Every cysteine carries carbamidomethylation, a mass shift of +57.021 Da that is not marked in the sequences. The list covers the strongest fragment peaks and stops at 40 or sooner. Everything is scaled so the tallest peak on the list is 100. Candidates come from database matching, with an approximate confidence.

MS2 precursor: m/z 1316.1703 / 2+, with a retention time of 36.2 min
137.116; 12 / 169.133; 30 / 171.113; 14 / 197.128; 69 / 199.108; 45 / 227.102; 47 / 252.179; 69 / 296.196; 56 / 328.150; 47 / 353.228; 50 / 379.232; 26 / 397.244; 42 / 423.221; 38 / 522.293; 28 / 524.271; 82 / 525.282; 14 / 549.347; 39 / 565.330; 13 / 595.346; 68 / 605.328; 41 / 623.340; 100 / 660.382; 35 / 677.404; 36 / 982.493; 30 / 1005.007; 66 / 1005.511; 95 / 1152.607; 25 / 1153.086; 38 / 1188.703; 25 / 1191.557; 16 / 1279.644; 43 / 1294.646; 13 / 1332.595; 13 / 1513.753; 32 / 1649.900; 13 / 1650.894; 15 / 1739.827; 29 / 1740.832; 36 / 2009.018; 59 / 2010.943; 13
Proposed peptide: TPEPVVPTAPEPHPTTSTDQPVTPK[Label:13C(6)15N(2)]
Chance of being right: 90%
PTMs: a heavy SILAC label on K25
Molecular formula: C110[13C]6H183N27[15N]2O40
Precursor mass error: -2.2 ppm
Intensity explained: 82%
Bonds covered: 10 of 24
Stretches of unproven order: T1-P2, P4-V5, P7-E11, P12-H13, P14-D19, P21-V22, P24-K25
Peak labels:
y2 +PK[Label:13C(6)15N(2)]	252.179
y3 +T	353.228
y5 +PV	549.347
y6 +Q	677.404
y12	1279.644
y14 +PH	1513.753
y19	2009.018
y19 2+	1005.007
y22 2+ +PVV	1152.607
b2 +TP	199.108
b3 +E	328.150
b5 +PV	524.271
b6 +V	623.340
y1-H2O	137.116
y6-NH3	660.382
b6-H2O	605.328
a2	171.113
a6	595.346
internal PV-CO	169.133
internal PV	197.128
internal PE	227.102
internal PVV	296.196
internal VVPT	397.244
internal PEPV	423.221
internal PEPVV	522.293
internal PVVPTA	565.330
y19 2+ M+1	1005.511

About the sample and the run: Derived from Homo sapiens. Experimental condition: strain: HEK293T; material: nuclear extract pull-down; extract: mononucleosome pull-down, in-gel digest; bait: H2AK119ub1 mononucleosome and unmodified H2A mononucleosome mixed. Proteolysis was carried out with trypsin. Mass spectrometer Q Exactive, fragmentation HCD.